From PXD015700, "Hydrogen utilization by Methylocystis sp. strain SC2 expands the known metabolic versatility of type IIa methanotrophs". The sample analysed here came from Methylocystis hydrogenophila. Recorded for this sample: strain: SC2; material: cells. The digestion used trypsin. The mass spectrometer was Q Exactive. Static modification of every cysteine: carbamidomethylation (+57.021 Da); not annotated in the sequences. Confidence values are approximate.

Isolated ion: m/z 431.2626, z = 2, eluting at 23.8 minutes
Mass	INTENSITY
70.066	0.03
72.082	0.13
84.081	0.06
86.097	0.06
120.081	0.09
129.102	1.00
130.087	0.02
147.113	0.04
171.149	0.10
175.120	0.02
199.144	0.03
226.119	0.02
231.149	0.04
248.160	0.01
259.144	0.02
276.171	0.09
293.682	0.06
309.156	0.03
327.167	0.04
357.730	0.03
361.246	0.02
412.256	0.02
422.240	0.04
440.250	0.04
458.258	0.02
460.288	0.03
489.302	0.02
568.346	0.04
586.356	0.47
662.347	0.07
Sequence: FKPGATLK - near certain, 99%
Modifications: none | Chemical formula: C41H68N10O10 | Theoretical neutral mass: 860.5120 Da | Error: -1.6 ppm | Intensity explained: 80% | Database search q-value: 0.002 | Residues the ladder does not order: G4-A5, T6-L7
What each peak is:
Imm-P	70.07
Imm-K-NH3	84.08
Imm-L/I	86.10
Imm-F	120.08
y1-H2O	129.10
y1-NH3	130.09
y1	147.11
internal-PGA	226.12
b2-NH3	259.14
b2	276.17
y6(2+)	293.68
internal-PGAT	327.17
y7(2+)	357.73
y3	361.25
internal-PGATL	440.25
y5	489.30
y6-H2O	568.35
y6	586.36